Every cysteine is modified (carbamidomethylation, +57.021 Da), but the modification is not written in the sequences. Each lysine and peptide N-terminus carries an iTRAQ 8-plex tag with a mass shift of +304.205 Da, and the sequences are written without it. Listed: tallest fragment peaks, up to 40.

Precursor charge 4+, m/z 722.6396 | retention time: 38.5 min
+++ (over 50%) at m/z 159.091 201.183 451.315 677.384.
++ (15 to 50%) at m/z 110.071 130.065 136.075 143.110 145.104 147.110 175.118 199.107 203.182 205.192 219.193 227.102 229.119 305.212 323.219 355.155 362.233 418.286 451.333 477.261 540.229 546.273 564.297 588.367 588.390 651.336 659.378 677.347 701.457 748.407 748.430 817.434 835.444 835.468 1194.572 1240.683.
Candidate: GDSLASWDGILDLPEQNAIHK, firm, 99%
Modifications: only the fixed ones | Theoretical neutral mass: 2886.5337 Da | Cleavages seen: 10 of 20 | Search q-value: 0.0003 | Order not fixed by the main ion series: W7-L13, P14-A18
Ions assigned:
451.315: y1
588.367: y2
701.457: y3
1240.683: y8
362.233: b1
477.261: b2
564.297: b3
677.384: b4
748.407: b5
835.444: b6
546.273: b3-H2O
659.378: b4-H2O
817.434: b6-H2O
199.107: internal PE-CO
227.102: internal PE
229.119: internal LD
110.071: immonium H
159.091: immonium W
305.212: tag ion

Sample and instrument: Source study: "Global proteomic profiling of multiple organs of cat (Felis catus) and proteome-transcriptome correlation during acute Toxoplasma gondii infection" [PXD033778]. The biological material was derived from Felis catus. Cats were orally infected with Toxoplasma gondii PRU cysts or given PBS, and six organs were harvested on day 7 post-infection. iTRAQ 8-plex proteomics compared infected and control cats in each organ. Recorded for this sample: time: 7 days post-infection. Protease: trypsin. The instrument in this experiment was TripleTOF 5600.